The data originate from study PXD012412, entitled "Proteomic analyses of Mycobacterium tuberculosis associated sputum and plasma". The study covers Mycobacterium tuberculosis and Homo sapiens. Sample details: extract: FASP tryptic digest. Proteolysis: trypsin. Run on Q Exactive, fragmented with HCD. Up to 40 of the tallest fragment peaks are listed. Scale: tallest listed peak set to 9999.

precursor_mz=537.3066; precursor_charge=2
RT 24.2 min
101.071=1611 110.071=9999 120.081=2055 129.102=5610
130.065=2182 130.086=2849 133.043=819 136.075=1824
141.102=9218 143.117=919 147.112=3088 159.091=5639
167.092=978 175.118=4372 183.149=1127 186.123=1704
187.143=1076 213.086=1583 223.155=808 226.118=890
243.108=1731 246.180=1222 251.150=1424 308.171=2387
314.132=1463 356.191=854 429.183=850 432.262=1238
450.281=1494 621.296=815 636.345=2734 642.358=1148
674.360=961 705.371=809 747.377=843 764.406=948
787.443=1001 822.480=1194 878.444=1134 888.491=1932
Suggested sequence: (+57.02)-KTINQWVK [60%] / K(+57.02)TINQWVK [25%]
The peaks do not settle the modification site.
Protein: Leukocyte elastase inhibitor (SERPINB1, P30740)
Position in protein: 130-137
Protein's organism: Homo sapiens
Precursor neutral mass: 1072.599 Da
Peak annotations under the best match:
147.112: y1
246.180: y2
432.262: y3
674.360: y5
787.443: y6
888.491: y7
186.123: b1
642.358: b5
129.102: y1-H2O
130.086: y1-NH3
356.191: internal-INQ
101.071: Imm-Q
159.091: Imm-W